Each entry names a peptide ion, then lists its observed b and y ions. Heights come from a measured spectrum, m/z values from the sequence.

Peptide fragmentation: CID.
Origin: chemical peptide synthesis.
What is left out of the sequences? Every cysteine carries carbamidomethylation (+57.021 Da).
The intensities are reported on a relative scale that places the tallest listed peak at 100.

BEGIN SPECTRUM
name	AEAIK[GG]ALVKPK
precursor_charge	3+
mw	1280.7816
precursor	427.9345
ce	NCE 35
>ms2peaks
- [541.358,100] <y9^2>
- [201.087,10] <b2>
- [449.298,8] <y7^2>
- [505.840,8] <y8^2>
- [471.329,5] <y4>
- [605.880,5] <y10^2>
- [272.124,3] <b3>
- [584.413,3] <y5>
- [244.166,1] <y2>
- [314.177,1] <b5^2>
- [328.229,1] <y6^2>
- [372.261,1] <y3>
- [385.208,1] <b4>
- [655.450,1] <y6>
END SPECTRUM

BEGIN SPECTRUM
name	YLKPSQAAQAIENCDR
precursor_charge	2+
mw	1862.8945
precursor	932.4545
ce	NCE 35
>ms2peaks
- [1459.659,100] <y13>
- [794.381,56] <y14^2>
- [1147.516,26] <y10>
- [1076.479,16] <y9>
- [693.262,15] <y5>
- [877.383,15] <y7>
- [730.333,12] <y13^2>
- [564.219,11] <y4>
- [1005.442,9] <y8>
- [1689.790,9] <b15>
- [806.346,8] <y6>
- [1171.647,8] <b11>
- [859.467,6] <b8>
- [717.393,5] <b6>
- [788.430,5] <b7>
- [850.923,5] <y15^2>
- [987.526,5] <b9>
- [1300.690,5] <b12>
- [1362.607,5] <y12>
- [1058.563,3] <b10>
- [1275.575,3] <y11>
- [405.250,2] <b3>
- [494.267,2] <b9^2>
- [589.334,2] <b5>
- [845.399,2] <b15^2>
- [1414.733,2] <b13>
- [1587.754,2] <y14>
- [450.177,1] <y3>
- [502.302,1] <b4>
- [638.291,1] <y11^2>
- [787.885,1] <b14^2>
- [1574.763,1] <b14>
END SPECTRUM

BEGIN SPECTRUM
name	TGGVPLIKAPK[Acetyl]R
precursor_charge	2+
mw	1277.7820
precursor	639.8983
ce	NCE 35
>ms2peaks
- [482.819,100] <y8^2>
- [964.630,50] <y8>
- [513.314,23] <y4>
- [442.277,12] <y3>
- [754.493,12] <y6>
- [560.864,7] <y10^2>
- [216.098,6] <b3>
- [837.519,5] <b9>
- [315.166,4] <b4>
- [525.303,4] <b6>
- [552.842,4] <b11^2>
- [867.577,4] <y7>
- [377.750,2] <y6^2>
- [434.292,2] <y7^2>
- [532.353,2] <y9^2>
- [589.374,2] <y11^2>
- [766.482,2] <b8>
- [1104.678,2] <b11>
- [412.219,1] <b5>
END SPECTRUM

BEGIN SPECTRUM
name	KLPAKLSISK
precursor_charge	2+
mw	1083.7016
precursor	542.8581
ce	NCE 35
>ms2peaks
- [843.530,100] <y8>
- [422.269,58] <y8^2>
- [478.811,52] <y9^2>
- [242.186,14] <b2>
- [956.614,10] <y9>
- [434.261,3] <y4>
- [469.805,3] <b9^2>
- [675.440,3] <y6>
- [851.571,3] <b8>
- [938.603,3] <b9>
- [234.145,2] <y2>
- [651.455,2] <b6>
- [746.477,2] <y7>
- [373.742,1] <y7^2>
- [410.276,1] <b4>
- [547.345,1] <y5>
END SPECTRUM

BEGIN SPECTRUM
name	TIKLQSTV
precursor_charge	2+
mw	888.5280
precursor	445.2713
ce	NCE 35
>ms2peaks
- [675.404,100] <y6>
- [215.139,31] <b2>
- [584.377,25] <b5>
- [386.732,20] <b7^2>
- [772.456,19] <b7>
- [306.166,12] <y3>
- [547.309,10] <y5>
- [671.409,8] <b6>
- [219.134,7] <y2>
- [343.234,5] <b3>
- [434.225,4] <y4>
- [456.318,3] <b4>
- [228.663,1] <b4^2>
END SPECTRUM

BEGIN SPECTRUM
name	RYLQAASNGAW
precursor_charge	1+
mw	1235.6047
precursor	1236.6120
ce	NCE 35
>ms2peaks
- [1032.522,100] <b10>
- [961.485,34] <b9>
- [904.464,31] <b8>
- [790.421,22] <b7>
- [561.314,11] <b4>
- [632.352,10] <b5>
- [703.389,10] <b6>
- [433.256,9] <b3>
- [676.305,4] <y7>
- [534.231,3] <y5>
- [917.448,3] <y9>
- [605.268,2] <y6>
- [804.363,2] <y8>
- [1080.511,2] <y10>
END SPECTRUM

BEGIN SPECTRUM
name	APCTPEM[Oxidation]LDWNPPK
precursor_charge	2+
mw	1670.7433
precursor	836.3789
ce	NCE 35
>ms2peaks
- [1242.582,100] <y10>
- [800.860,54] <y13^2>
- [341.218,52] <y3>
- [1331.539,41] <b11>
- [641.341,38] <y5>
- [621.795,28] <y10^2>
- [1031.417,28] <b9>
- [752.334,26] <y12^2>
- [1343.630,22] <y11>
- [430.175,20] <b4>
- [756.367,14] <y6>
- [455.261,11] <y4>
- [329.128,10] <b3>
- [869.452,10] <y7>
- [1016.487,8] <y8>
- [1217.497,7] <b10>
- [1503.661,7] <y12>
- [672.319,6] <y11^2>
- [803.306,5] <b7>
- [916.390,5] <b8>
- [1145.530,5] <y9>
- [656.271,4] <b6>
- [244.166,3] <y2>
- [1428.592,3] <b12>
END SPECTRUM

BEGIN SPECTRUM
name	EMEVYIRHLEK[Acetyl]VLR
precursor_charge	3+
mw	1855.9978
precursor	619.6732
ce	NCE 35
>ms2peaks
- [684.909,100] <y10^2>
- [799.504,94] <y6>
- [603.378,50] <y9^2>
- [734.443,48] <y11^2>
- [546.835,37] <y8^2>
- [686.420,23] <y5>
- [557.377,11] <y4>
- [400.255,7] <y6^2>
- [735.874,7] <b11^2>
- [468.785,6] <y7^2>
- [387.271,4] <y3>
- [390.133,4] <b3>
- [864.485,4] <y13^2>
- [529.758,3] <b8^2>
- [586.300,3] <b9^2>
- [936.562,3] <y7>
- [261.090,2] <b2>
- [288.203,2] <y2>
- [343.713,2] <y5^2>
- [650.821,2] <b10^2>
- [785.408,2] <b12^2>
- [841.950,2] <b13^2>
- [1058.509,2] <b8>
- [489.201,1] <b4>
- [921.450,1] <b7>
END SPECTRUM

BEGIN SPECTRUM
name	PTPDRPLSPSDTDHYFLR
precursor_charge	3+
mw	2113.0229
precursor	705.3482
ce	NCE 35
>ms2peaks
- [958.469,100] <y16^2>
- [852.429,9] <y14^2>
- [735.394,7] <y5>
- [690.326,6] <b13^2>
- [1008.992,6] <y17^2>
- [625.794,5] <y10^2>
- [598.335,4] <y4>
- [669.310,4] <y11^2>
- [368.200,3] <y5^2>
- [476.238,3] <y7^2>
- [951.468,3] <y7>
- [435.271,2] <y3>
- [632.812,2] <b12^2>
- [758.855,2] <b14^2>
- [850.421,2] <y6>
- [913.921,2] <b16^2>
- [970.463,2] <b17^2>
- [533.751,1] <y8^2>
- [567.289,1] <b5>
- [582.288,1] <b11^2>
- [664.341,1] <b6>
- [774.378,1] <y13^2>
- [840.387,1] <b15^2>
- [1066.495,1] <y8>
- [1163.569,1] <b11>
END SPECTRUM

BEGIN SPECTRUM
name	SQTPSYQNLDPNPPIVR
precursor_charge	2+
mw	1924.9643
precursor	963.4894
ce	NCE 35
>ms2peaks
- [792.352,100] <b7>
- [805.420,92] <y14^2>
- [1134.506,55] <b10>
- [855.944,47] <y15^2>
- [581.377,43] <y5>
- [907.500,29] <y8>
- [1345.602,22] <b12>
- [1020.584,11] <y9>
- [1019.479,10] <b9>
- [1609.833,10] <y14>
- [1262.685,9] <y11>
- [919.973,6] <y16^2>
- [1751.860,4] <b16>
- [484.324,3] <y4>
- [906.395,3] <b8>
- [1425.749,3] <y12>
- [1652.792,3] <b15>
- [664.294,2] <b6>
- [695.420,2] <y6>
- [1442.655,1] <b13>
- [1512.781,1] <y13>
- [1710.881,1] <y15>
END SPECTRUM

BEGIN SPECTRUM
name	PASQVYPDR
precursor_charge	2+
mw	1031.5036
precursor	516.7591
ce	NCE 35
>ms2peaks
- [550.262,100] <y4>
- [864.421,77] <y7>
- [649.330,52] <y5>
- [387.199,48] <y3>
- [483.256,40] <b5>
- [646.320,23] <b6>
- [777.389,20] <y6>
- [384.188,19] <b4>
- [935.458,14] <y8>
- [169.097,13] <b2>
- [858.399,13] <b8>
- [175.119,10] <y1>
- [256.129,9] <b3>
- [432.714,4] <y7^2>
- [290.146,1] <y2>
END SPECTRUM